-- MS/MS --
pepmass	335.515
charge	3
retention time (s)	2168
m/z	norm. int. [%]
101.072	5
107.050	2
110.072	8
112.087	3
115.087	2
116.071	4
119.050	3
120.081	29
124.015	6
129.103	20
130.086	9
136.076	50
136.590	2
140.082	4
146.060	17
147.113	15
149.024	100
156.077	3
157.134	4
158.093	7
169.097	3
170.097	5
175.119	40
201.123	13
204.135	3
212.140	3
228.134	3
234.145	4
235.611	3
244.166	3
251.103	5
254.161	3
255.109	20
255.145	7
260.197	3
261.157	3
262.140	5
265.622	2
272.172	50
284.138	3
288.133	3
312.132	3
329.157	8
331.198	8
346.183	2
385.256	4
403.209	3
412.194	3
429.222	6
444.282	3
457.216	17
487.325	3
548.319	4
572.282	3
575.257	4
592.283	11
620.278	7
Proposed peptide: [+57.0215]-DRQYLPR (0.60) or D[+57.0215]RQYLPR (0.10)
Localization is not certain.
Explained peaks for the leading candidate: 272.172: y2, 136.076: Imm-Y, 175.119: y1, 457.216: b3, 592.283: a4, 329.157: b2, 255.145: y2-NH3, 158.093: y1-NH3, 620.278: b4, 429.222: a3, 101.072: Imm-Q, 385.256: y3, 548.319: y4, 112.087: Imm-R-NH3, 312.132: b2-NH3, 254.161: y2-H2O, 156.077: b2-H2O++, 136.590: y2++

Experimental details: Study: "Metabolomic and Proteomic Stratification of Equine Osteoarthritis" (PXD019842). The sample was obtained from Equus caballus. Proteolysis: trypsin. Run on Q Exactive.